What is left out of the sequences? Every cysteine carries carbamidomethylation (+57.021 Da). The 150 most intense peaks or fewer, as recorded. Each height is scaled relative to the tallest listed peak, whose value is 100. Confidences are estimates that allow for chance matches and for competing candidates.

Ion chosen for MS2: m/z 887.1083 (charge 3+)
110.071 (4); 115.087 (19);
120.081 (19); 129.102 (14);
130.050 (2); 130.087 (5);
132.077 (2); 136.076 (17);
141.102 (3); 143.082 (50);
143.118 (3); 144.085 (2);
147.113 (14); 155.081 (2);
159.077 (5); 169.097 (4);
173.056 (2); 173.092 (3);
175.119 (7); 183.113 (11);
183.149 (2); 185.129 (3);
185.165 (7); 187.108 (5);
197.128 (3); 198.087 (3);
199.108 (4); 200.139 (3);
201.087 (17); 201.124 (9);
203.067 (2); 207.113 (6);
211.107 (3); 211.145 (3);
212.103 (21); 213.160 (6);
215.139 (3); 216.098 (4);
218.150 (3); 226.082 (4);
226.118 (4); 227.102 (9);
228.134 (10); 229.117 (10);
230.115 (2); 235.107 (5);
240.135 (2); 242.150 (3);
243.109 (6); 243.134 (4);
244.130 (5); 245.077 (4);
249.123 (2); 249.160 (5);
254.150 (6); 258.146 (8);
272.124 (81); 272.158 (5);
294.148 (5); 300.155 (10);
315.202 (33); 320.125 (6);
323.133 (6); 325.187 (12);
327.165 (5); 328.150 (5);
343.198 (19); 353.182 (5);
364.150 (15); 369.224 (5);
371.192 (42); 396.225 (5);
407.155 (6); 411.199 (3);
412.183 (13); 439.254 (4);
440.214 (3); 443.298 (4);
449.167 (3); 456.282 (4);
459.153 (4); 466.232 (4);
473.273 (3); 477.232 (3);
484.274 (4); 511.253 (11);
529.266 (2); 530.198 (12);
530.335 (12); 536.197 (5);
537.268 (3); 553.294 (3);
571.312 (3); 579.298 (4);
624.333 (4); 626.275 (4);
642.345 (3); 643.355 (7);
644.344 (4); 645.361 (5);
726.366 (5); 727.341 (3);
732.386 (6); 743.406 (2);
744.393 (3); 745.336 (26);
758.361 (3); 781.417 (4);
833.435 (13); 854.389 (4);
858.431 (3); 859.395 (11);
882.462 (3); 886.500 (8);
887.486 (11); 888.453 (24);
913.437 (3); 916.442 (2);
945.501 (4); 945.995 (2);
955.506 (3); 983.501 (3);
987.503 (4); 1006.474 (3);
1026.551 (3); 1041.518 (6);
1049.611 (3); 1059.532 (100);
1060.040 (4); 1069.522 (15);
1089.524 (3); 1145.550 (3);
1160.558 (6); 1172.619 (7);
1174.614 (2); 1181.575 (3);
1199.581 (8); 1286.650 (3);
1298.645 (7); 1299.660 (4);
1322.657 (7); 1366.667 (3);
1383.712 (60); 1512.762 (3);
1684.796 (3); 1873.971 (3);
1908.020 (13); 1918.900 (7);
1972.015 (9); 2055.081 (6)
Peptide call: AAEVISAVSFGDEPNLPETSDSKPAK (confidence 99%)
PTMs: none
Calculated mass: 2658.3025 Da
Explained intensity: 62%
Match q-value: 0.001
Order not fixed by the main ion series: G11-D12, P17-E18
Explained peaks:
1059.532	y10
272.124	b3
1383.712	y13
143.082	b2
371.192	b4
315.202	y3
212.103	internal-PN
115.087	a2
343.198	a4
120.081	imm F
201.087	internal-AE
129.102	y1-H2O
147.113	y1
833.435	y8
325.187	internal-PNL
530.335	y5
229.117	internal-EV
300.155	internal-AEV
228.134	internal-NL
201.124	y2-NH3
227.102	internal-EP
258.146	internal-SAV
185.165	internal-VI-CO
1172.619	y11
1918.900	y18
213.160	internal-VI
407.155	internal-SFGD
207.113	internal-SF-CO
732.386	y7
320.125	internal-FGD
1041.518	y10-H2O
187.108	internal-VS
130.087	y1-NH3
244.130	a3
328.150	internal-PET
235.107	internal-SF
159.077	internal-SA
645.361	y6
353.182	b4-H2O
169.097	internal-PA
484.274	b5
199.108	internal-EP-CO
443.298	y4
624.333	b7-H2O
456.282	a5
245.077	internal-DE
173.092	internal-AE-CO
200.139	y2-H2O
642.345	b7
449.167	internal-FGDE
141.102	internal-PA-CO
553.294	b6-H2O
211.107	internal-EV-H2O
571.312	b6
211.145	internal-LP
1684.796	y16
218.150	y2
1286.650	y12
1512.762	y14
240.135	internal-SAV-H2O
916.442	y17 2+
173.056	internal-GD
144.085	b2 isotope
203.067	internal-SD
183.149	internal-LP-CO

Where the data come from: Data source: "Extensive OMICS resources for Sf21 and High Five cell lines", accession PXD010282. Species listed for the study: Spodoptera frugiperda and Trichoplusia ni. enzyme=trypsin. Where isotope peaks gave a fragment's charge, it was converted to its singly charged m/z.